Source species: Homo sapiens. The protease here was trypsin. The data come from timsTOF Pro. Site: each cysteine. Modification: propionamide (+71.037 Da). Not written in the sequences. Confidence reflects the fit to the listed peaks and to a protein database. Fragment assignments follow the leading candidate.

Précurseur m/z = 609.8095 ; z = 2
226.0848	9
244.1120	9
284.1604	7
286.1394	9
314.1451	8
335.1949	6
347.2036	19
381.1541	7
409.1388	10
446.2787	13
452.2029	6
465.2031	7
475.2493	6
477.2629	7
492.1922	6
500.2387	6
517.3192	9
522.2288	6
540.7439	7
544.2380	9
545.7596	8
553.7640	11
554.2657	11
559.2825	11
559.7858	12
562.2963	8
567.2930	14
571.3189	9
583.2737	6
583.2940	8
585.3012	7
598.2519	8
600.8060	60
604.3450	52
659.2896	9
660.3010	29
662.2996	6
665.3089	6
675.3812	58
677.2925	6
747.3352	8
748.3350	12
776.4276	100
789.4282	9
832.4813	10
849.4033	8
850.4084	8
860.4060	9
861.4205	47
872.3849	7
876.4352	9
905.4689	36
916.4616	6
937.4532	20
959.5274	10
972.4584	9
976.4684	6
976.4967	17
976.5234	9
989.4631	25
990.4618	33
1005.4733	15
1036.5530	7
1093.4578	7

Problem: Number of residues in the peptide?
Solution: Its length is 12 residues.

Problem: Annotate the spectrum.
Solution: b2-NH3 226.0848; b3 314.1451; y3 347.2036; y4 446.2787; y5 517.3192; b5 544.2380; b6-NH3 598.2519; p-H2O^2 600.8060; y6 604.3450; y7 675.3812; y8 776.4276; y9 905.4689; y10 976.4967

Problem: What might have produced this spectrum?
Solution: QNAETASAVATR, probability 99%

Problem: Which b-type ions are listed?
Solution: b3 and b5.

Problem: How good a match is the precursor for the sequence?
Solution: theoretical_mz=609.8073; error=+3.6 ppm.